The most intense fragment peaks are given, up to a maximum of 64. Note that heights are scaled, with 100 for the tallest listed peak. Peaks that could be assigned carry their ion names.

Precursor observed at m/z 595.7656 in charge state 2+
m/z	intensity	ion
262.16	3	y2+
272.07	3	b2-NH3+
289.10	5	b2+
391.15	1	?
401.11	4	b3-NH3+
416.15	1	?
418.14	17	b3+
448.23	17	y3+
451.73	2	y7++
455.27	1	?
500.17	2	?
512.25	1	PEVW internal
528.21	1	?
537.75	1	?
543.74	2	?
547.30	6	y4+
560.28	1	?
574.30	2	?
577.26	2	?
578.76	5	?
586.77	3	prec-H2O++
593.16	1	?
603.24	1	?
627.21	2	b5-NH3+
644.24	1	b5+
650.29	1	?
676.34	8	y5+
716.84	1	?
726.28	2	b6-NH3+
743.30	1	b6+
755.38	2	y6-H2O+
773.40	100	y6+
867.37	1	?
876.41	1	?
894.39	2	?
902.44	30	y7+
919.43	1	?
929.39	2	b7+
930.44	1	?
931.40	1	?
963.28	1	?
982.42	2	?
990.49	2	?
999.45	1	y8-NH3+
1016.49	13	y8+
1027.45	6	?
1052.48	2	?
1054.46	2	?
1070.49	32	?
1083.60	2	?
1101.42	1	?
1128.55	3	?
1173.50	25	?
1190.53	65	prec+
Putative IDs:
1) C(pam)NEPEVWSR (strong, 90%)
Molecular formula: C50H75N15O17S
Precursor error: -1.6 ppm
Cleavages seen: 7 of 8
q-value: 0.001
Observed mass: 1189.517 Da
Stretches of unproven order: S8-R9

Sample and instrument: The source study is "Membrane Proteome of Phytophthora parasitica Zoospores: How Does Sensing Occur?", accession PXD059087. Organism of origin: Phytophthora nicotianae. Digestion enzyme: trypsin. The instrument in this experiment was timsTOF Pro.